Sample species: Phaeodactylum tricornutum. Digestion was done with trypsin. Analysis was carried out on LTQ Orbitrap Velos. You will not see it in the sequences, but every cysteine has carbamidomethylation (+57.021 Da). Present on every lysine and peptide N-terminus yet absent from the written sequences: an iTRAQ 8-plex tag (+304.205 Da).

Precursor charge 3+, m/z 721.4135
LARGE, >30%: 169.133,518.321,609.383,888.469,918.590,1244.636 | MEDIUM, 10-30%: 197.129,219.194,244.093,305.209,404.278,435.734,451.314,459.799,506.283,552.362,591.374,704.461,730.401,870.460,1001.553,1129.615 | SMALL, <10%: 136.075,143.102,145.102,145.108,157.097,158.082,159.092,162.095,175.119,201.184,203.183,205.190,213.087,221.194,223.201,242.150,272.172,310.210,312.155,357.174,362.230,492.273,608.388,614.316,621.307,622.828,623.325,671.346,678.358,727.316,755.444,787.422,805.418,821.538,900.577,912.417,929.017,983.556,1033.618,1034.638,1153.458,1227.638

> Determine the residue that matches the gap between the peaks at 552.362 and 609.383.
Difference 57.021, in line with glycine (G) (residue mass 57.021).

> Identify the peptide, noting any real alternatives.
1) VNPDGTIQDPVLGTK: firm

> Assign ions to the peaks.
169.133  PV-CO internal
197.129  PV internal
213.087  PD internal
242.150  IQ internal
244.093  QD internal
305.209  tag ion
310.210  PVL internal
312.155  DPV internal
357.174  IQD internal
404.278  b1
451.314  y1
459.799  y6²⁺
518.321  b2
552.362  y2
591.374  y3-H2O
609.383  y3
704.461  y4-H2O
730.401  b4
787.422  b5
821.538  y5
870.460  b6-H2O
888.469  b6
900.577  y6-H2O
918.590  y6
1001.553  b7
1033.618  y7
1129.615  b8
1244.636  b9

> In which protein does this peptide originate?
Rieske domain-containing protein (PTTT1_LOCUS2448, A0A8J9X0V7), residues 55 to 69.

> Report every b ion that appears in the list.
b1, b2, b4, b5, b6, b7, b8 and b9.